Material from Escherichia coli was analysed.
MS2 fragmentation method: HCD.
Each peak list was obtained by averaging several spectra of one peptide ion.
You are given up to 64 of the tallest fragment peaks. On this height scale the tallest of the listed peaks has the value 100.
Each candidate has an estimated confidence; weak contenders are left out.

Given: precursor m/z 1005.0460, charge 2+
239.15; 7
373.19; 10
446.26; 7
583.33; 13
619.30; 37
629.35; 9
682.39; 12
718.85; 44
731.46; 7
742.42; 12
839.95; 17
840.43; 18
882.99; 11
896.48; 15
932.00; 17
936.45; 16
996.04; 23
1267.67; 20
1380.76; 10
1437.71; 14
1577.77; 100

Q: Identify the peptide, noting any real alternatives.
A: MIQKQLGKDVADVHDIAK
How sure: high

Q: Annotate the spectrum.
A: b3 at 373.19, y4 at 446.26, y5 at 583.33, b5 at 629.35, y6 at 682.39, b6 at 742.42, b15++ at 839.95, b15++ 13C at 840.43, y16++ at 882.99, b16++ at 896.48, b17++ at 932.00, precursor-H2O++ at 996.04, y12 at 1267.67, y13 at 1380.76

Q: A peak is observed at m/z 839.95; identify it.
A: At m/z 839.95 the ion is b15++, which denotes the first 15 residues (MIQKQLGKDVADVHD), charge 2+.

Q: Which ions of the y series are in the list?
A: y4, y5, y6, y12, y13 and y16.